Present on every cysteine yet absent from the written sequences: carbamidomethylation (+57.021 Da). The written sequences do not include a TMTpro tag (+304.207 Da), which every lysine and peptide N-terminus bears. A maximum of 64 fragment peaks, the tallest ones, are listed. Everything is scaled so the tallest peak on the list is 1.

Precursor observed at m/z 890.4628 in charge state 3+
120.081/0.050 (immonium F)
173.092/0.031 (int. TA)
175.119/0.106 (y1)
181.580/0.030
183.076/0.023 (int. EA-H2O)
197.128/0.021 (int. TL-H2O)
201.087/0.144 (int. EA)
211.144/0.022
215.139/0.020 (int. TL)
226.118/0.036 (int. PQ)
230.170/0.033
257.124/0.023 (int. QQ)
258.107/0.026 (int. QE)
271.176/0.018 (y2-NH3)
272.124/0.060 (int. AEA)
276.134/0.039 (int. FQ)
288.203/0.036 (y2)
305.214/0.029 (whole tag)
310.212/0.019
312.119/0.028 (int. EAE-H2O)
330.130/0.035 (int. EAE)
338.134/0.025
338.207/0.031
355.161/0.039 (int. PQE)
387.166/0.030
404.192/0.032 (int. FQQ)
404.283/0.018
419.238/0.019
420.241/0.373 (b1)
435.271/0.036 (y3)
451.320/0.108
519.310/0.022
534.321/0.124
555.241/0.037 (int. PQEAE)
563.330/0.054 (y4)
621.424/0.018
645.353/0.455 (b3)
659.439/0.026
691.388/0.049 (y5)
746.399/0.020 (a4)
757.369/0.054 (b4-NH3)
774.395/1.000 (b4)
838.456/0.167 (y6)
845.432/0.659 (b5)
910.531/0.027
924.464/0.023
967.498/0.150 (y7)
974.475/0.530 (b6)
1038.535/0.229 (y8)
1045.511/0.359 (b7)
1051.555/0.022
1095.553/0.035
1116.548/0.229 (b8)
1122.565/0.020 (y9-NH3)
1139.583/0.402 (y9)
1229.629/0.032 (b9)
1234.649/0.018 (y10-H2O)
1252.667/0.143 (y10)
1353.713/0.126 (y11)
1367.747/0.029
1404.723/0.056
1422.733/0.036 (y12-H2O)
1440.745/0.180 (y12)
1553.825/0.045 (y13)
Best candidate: DPQEAEAALSTLTAEFQQFLR [99%]
Mods: only the fixed ones | Molecular formula: C112[13C]7H186N28[15N]2O39 | Error: -0.1 ppm | Bonds covered: 19 of 20 | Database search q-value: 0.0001 | Source protein: GPI ethanolamine phosphate transferase 3, catalytic subunit (Pigo, Q9JJI6) | Order taken from the database: P2-Q3

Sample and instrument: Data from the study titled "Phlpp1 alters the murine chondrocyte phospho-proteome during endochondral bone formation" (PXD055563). Organism(s): Mus musculus. Sample conditions: material: chondrocytes; extract: total protein (unenriched); fraction: 07. Enzyme: trypsin. The mass spectrometer used for acquisition was Orbitrap Fusion Lumos.